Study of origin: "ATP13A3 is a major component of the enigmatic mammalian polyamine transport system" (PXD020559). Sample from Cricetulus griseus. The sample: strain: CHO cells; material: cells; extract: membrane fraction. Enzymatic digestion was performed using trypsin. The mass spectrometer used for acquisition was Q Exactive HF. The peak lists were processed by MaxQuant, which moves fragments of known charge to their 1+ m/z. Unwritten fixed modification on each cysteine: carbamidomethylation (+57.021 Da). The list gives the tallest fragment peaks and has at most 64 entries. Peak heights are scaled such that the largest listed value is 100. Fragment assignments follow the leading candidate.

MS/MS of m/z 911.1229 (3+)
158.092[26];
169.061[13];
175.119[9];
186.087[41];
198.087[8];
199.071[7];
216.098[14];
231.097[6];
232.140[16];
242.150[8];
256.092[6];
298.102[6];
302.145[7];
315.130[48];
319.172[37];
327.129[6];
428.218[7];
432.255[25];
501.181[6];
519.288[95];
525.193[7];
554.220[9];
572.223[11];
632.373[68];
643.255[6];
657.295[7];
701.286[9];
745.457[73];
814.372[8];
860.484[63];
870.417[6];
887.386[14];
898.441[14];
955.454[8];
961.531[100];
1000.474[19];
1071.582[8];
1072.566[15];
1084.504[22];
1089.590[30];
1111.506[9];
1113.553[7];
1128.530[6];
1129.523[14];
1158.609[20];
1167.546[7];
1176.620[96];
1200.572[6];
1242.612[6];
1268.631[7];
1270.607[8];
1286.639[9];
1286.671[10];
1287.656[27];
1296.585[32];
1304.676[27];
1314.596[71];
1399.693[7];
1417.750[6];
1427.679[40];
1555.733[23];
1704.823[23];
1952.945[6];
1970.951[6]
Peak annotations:
ion	m/z
y1 +R	175.119
y2 +G	232.140
y3 +S	319.172
y4 +L	432.255
y5 +S	519.288
y6 +L	632.373
y7 +L	745.457
y8 +D	860.484
y9 +T	961.531
y10 +Q	1089.590
y11 +S	1176.620
y12 +Q	1304.676
b2 +NA	186.087
b3 +E	315.130
b4 +L	428.218
b8	898.441
b9 +G	955.454
b10 +E	1084.504
b12 +TE	1314.596
b13 +I	1427.679
b14 +Q	1555.733
y3-NH3	302.145
y10-H2O	1071.582
y10-NH3	1072.566
y11-H2O	1158.609
y12-H2O	1286.671
y12-NH3	1287.656
b2-NH3	169.061
b3-NH3	298.102
b11-H2O	1167.546
b12-H2O	1296.585
b24-NH3++	1270.607
a2	158.092
a13	1399.693
internal QS-H2O	198.087
internal QS	216.098
internal ET	231.097
internal IQ	242.150
Peptide: NAELSVFHGETEIQSQTDLLSLSGR
Reliability: 99%
PTMs: none
Molecular formula: C116H187N33O43
Monoisotopic mass: 2730.3461 Da
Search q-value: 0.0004